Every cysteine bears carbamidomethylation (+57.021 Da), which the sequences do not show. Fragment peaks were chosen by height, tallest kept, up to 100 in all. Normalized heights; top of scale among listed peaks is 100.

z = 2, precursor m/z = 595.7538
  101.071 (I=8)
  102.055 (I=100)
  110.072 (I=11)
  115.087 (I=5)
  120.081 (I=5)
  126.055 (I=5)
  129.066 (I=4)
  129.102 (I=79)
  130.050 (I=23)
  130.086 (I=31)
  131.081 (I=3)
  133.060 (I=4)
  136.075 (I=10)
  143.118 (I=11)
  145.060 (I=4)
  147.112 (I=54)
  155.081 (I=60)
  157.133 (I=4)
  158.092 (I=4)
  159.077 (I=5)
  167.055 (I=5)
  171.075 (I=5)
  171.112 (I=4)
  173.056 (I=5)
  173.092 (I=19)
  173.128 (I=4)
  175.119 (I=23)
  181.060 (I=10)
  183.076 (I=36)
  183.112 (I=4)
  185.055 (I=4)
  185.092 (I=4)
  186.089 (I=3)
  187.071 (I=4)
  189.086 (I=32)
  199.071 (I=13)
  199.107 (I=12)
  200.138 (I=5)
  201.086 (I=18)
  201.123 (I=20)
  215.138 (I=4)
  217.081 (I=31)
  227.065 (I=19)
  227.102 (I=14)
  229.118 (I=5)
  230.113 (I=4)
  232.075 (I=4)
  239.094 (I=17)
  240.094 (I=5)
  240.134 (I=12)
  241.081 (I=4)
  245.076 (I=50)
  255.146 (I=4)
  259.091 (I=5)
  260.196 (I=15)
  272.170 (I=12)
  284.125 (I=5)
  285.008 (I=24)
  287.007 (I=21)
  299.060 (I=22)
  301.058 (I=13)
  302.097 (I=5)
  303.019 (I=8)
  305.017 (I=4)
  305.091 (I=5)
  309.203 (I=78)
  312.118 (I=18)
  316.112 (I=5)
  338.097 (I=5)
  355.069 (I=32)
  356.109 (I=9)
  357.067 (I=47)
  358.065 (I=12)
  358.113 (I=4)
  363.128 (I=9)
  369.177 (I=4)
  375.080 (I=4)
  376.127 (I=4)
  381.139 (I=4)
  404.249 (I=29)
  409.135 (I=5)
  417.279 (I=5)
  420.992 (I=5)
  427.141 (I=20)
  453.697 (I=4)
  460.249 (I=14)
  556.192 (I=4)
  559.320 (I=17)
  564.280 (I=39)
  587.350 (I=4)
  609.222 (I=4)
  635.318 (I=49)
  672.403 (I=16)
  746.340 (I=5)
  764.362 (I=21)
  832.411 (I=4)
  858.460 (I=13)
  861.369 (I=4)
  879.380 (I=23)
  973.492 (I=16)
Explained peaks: 147.11 [y1 +K]; 260.20 [y2 +I]; 404.25 [y4 +GS]; 564.28 [y5 +C]; 635.32 [y6 +A]; 764.36 [y7 +E]; 879.38 [y8 +D]; 183.08 [b2 +(-17.03)-QA]; 312.12 [b3 +E]; 427.14 [b4 +D]; 556.19 [b5 +E]; 129.10 [y1-18]; 130.09 [y1-17]; 746.34 [y7-18]; 861.37 [y8-18]; 409.14 [b4-18]; 155.08 [a2]; 284.13 [a3]; 305.09 [CGS internal]; 316.11 [AED internal]; 376.13 [ACGS internal]; 101.07 [imm. Q]; 102.06 [imm. E]
Proposed sequence: (-17.03)-QAEDEACGSIK
Probability: 0.99
Could also be: n/a
Modified residues: cyclisation to pyroglutamate on the N-terminus
Precursor mass error: +0.8 ppm
Intensity explained: 41%
Cleavages seen: 8 of 10
Species: Homo sapiens
Measured neutral mass: 1189.493 Da
Order taken from the database: Q1-A2, G8-S9

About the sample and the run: The sample is from Homo sapiens. Conditions of this sample: run type: fraction series; material: post-mortem brain tissue; clinical group: dementia; fraction: ERLIC fraction 18. For digestion, trypsin was used. Method used for fragmentation: HCD.